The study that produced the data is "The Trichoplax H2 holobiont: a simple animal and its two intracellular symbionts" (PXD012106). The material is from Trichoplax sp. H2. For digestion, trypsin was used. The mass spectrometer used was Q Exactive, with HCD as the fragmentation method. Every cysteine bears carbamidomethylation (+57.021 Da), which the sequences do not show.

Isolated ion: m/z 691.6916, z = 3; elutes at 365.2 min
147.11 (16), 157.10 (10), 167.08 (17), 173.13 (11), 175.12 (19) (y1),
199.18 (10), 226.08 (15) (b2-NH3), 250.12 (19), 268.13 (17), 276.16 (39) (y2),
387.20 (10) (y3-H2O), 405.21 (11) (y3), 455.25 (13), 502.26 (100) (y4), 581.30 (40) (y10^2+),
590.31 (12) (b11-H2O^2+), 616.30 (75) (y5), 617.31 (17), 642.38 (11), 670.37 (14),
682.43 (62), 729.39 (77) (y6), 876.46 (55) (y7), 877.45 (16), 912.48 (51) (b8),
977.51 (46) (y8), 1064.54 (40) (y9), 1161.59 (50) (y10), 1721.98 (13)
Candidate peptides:
1. NQKVIEEAPSTFLNPETR: 99%
Mods: none
Monoisotopic mass: 2072.0538 Da
Mass error: -0.4 ppm
Bonds covered: 10 of 17
Protein: Propionyl-CoA carboxylase alpha chain, mitochondrial (TRIADDRAFT_49717, B3RM07)
Position in protein: 262-279
Residues whose order the peaks leave open: N1-A8